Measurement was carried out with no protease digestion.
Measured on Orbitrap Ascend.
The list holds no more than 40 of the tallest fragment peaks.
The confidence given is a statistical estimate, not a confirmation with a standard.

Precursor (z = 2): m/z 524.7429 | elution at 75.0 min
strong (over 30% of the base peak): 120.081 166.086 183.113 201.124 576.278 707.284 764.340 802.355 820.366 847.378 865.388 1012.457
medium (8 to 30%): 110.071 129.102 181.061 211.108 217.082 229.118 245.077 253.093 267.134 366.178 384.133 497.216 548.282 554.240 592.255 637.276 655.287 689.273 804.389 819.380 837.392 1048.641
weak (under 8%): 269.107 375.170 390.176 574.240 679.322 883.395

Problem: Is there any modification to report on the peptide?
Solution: No, nothing to report.

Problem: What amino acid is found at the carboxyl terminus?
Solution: Residue: phenylalanine (F).

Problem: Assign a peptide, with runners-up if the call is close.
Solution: EVLDHMGTF (secure)

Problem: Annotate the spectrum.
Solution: 110.071 = Imm-H, 120.081 = Imm-F, 166.086 = y1, 201.124 = a2, 211.108 = b2-18, 229.118 = b2, 253.093 = int. DH, 267.134 = y2, 269.107 = int. HM, 366.178 = int. LDH, 384.133 = int. DHM, 497.216 = int. LDHM, 574.240 = y5-18, 576.278 = b5-18, 592.255 = y5, 689.273 = y6-18, 707.284 = y6, 764.340 = b7-18, 802.355 = y7-18, 820.366 = y7, 865.388 = b8-18, 883.395 = b8

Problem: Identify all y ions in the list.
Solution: y1, y2, y5, y6 and y7.